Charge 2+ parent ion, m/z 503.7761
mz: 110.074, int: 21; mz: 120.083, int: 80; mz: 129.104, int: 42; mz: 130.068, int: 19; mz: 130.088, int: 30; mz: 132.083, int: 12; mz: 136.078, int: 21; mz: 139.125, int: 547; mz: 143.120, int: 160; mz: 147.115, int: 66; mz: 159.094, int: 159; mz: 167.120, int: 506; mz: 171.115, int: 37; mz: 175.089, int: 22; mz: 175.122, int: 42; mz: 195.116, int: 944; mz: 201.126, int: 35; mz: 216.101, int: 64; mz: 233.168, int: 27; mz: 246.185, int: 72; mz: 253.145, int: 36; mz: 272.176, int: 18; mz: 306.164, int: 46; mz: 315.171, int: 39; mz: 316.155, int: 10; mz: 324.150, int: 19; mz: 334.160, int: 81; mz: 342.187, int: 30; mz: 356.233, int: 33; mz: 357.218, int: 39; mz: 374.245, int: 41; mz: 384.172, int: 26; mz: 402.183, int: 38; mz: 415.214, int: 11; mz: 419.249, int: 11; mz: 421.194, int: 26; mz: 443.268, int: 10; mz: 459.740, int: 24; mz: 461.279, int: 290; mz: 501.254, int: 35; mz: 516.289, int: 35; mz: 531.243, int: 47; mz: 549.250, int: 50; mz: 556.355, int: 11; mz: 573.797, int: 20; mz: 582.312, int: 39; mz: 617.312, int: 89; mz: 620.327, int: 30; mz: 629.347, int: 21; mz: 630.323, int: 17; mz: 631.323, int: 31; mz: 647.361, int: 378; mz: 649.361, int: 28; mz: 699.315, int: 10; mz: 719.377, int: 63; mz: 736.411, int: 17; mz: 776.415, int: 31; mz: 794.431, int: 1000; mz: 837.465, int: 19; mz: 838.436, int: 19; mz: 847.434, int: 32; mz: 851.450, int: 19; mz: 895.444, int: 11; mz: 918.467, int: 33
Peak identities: 147.115 y1 +K; 246.185 y2 +V; 374.245 y3 +Q; 461.279 y4 +S; 647.361 y5 +W; 794.431 y6 +F; 851.450 y7 +G; 129.104 y1-18; 130.088 y1-17; 356.233 y3-18; 357.218 y3-17; 443.268 y4-18; 629.347 y5-18; 776.415 y6-18; 195.116 b2-18; 342.187 b3-18; 216.101 int SQ; 306.164 int FW-28; 315.171 int SQV; 334.160 int FW; 384.172 int WSQ-18; 402.183 int WSQ; 421.194 int FWS; 501.254 int WSQV; 549.250 int FWSQ; 120.083 imm F; 159.094 imm W
ID: [Acetyl]-LGFWSQVK (prob. 99%)
Modifications: acetylation on the N-terminus; Precursor mass error: +9.2 ppm; Matched intensity: 63%; Protein: Protein arginine N-methyltransferase 6 (PRMT6, Q96LA8); Residues: 205-212; Observed mass: 1005.538 Da; Order not shown by the fragments: none

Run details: Sample origin: Homo sapiens. Digestion: trypsin. Fragmentation | HCD.